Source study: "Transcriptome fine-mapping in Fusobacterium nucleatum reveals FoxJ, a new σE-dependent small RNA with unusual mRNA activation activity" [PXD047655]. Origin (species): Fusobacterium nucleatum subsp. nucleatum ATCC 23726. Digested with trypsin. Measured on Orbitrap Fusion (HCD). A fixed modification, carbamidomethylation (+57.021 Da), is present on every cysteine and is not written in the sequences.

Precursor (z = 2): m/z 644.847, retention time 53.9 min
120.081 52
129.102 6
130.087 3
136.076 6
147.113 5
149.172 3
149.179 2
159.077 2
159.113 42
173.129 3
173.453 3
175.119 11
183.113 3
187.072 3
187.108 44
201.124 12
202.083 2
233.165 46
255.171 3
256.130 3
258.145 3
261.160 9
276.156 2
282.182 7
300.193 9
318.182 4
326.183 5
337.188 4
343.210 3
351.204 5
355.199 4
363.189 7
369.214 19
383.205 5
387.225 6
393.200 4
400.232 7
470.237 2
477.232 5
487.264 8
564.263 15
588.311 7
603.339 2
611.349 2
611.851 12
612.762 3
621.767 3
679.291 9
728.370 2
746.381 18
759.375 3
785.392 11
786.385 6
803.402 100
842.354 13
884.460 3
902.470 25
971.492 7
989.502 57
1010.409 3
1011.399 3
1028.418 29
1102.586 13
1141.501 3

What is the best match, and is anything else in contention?
SVISVGTGTSGPAR - 99%

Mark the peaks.
y9 at 803.402, y11 at 989.502, b2 at 187.108, a2 at 159.113, y10 at 902.470, b4-H2O at 369.214, y8 at 746.381, y12 at 1102.586, internal IS at 201.124, y9-H2O at 785.392, y1 at 175.119, b3 at 300.193, y5 at 487.264, y11-H2O at 971.492, b3-H2O at 282.182, y4 at 400.232, y6 at 588.311, b4 at 387.225, y3-NH3 at 326.183, y4-NH3 at 383.205, y9-H2O++ at 393.200, y10-H2O at 884.460, internal IS-CO at 173.129, y3 at 343.210, internal IS-H2O at 183.113, internal VGT at 258.145, y8-H2O at 728.370, internal GT at 159.077, y5-NH3 at 470.237

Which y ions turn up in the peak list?
y1, y3, y4, y5, y6, y8, y9, y10, y11 and y12.